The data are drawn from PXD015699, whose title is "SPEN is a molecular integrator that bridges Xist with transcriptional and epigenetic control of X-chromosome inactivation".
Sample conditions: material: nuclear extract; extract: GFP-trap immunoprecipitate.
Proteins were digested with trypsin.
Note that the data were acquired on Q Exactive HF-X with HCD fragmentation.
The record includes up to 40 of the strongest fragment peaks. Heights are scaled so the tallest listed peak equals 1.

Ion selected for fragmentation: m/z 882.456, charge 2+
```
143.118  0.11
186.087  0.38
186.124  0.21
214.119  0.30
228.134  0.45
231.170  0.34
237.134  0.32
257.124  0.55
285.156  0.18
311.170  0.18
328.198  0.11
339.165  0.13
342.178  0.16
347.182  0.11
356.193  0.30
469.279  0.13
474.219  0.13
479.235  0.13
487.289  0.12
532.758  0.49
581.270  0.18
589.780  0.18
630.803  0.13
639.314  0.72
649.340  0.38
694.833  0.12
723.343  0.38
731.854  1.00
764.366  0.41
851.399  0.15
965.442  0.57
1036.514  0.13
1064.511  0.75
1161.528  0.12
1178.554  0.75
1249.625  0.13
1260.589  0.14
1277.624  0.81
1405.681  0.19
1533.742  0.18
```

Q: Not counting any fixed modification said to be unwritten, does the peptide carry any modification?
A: No modifications to list.

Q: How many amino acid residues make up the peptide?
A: 17 residues in total.

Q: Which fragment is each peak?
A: 231.170 (y2), 487.289 (y5), 237.134 (b2), 479.235 (b4), 649.340 (b6), 764.366 (b7), 851.399 (b8), 965.442 (b9), 1064.511 (b10), 532.758 (b10^2), 1178.554 (b11), 589.780 (b11^2), 1277.624 (b12), 639.314 (b12^2), 1405.681 (b13), 731.854 (b14^2), 1533.742 (b15), 347.182 (b3-H2O), 474.219 (b9-H2O^2), 1161.528 (b11-NH3), 581.270 (b11-NH3^2), 1260.589 (b12-NH3), 630.803 (b12-NH3^2), 694.833 (b13-NH3^2), 723.343 (b14-NH3^2), 1036.514 (a10), 1249.625 (a12), 186.087 (internal-QG), 186.124 (internal-NV-CO), 214.119 (internal-NV), 228.134 (internal-VQ), 257.124 (internal-QGA), 285.156 (internal-NGL), 342.178 (internal-VQN), 356.193 (internal-VQGA)

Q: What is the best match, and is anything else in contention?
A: {"HVQNGLDSNVNVQGAVL": "very strong, 99%"}

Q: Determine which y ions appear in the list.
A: y2 and y5.

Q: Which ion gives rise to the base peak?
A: The peak at m/z 731.854 is assigned to b14^2, which represents the first 14 residues (HVQNGLDSNVNVQG), charge 2+.

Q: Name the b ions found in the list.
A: b2, b4, b6, b7, b8, b9, b10, b11, b12, b13, b14 and b15.